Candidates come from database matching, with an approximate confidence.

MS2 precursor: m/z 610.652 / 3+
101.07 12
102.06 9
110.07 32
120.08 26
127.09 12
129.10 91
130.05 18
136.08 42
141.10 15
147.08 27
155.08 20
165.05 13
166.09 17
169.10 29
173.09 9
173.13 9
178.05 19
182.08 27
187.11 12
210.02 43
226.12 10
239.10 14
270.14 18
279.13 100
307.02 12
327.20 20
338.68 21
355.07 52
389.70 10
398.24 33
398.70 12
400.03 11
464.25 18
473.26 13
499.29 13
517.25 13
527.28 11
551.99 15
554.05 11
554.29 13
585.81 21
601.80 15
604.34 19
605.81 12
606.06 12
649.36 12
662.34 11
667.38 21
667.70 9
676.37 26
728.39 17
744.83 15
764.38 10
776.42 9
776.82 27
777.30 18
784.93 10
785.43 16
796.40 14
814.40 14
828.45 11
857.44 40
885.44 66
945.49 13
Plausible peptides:
1. TIRDGPSSAPATPTKAPY: 90%
Modified residues: none
Formula: C80H128N22O27
Share of listed intensity explained: 37%
Species: Homo sapiens
Observed mass: 1828.934 Da
Fragment matches: 182.08: y(1)+ | 279.13: y(2)+ | 676.37: y(6)+ | 338.68: y(6)++ | 945.49: y(9)+ | 473.26: y(9)++ | 814.40: b(8)+ | 885.44: b(9)+ | 527.28: b(11)++ | 776.42: b(16)++ | 464.25: y(9)-H2O++ | 796.40: b(8)-H2O+ | 398.70: b(8)-H2O++ | 857.44: a(9)+ | 270.14: int PAT | 327.20: int PTK | 398.24: int PTKA | 136.08: imm Y

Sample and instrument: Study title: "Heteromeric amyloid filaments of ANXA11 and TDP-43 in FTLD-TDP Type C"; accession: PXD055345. Sample origin: Homo sapiens. Sample conditions: material: prefrontal cortex, sarkosyl-insoluble filament extract; clinical group: FTLD-TDP type C; extract: sarkosyl-insoluble, chymotrypsin digest; fraction: 3. Proteins were cut into peptides with chymotrypsin. The measurements used Q Exactive Plus as the mass spectrometer and HCD for fragmentation.